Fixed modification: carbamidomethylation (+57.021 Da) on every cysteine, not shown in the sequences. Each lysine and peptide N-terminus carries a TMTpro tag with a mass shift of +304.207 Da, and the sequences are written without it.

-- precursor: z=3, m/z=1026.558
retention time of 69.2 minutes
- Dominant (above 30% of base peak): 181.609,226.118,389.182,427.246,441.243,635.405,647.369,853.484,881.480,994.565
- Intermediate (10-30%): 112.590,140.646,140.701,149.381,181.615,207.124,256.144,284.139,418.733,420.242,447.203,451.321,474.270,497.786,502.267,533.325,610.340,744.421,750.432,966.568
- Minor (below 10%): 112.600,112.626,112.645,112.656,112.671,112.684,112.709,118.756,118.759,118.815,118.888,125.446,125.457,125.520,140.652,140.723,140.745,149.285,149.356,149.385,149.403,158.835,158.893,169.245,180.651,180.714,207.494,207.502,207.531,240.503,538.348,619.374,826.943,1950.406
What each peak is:
226.12  internal-PQ
256.14  internal-PW-CO
284.14  internal-PW
389.18  internal-PQY
420.24  b1
441.24  b5^2
447.20  internal-PWY
451.32  y1
497.79  b6^2
502.27  internal-IPQY
533.33  b2
538.35  y2
610.34  b8^2
619.37  a3
635.41  y3
647.37  b3
744.42  b4
750.43  y4
853.48  a5
881.48  b5
966.57  a6
994.57  b6
Proposed sequence: DINPHIPQYISSVPWYIDPSK, 0.99
Intensity explained: 58% | Bond coverage: 11 of 20 | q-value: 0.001 | Source protein: Pre-mRNA-splicing factor SLU7 (SLU7, O95391) | Position in protein: 58-78 | Precursor neutral mass: 3076.652 Da

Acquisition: In terms of species, the sample is from Homo sapiens. Sample details: material: Merkel cell carcinoma cells. Proteolytic enzyme: trypsin. Fragment spectra were generated by HCD and measured on Orbitrap Eclipse.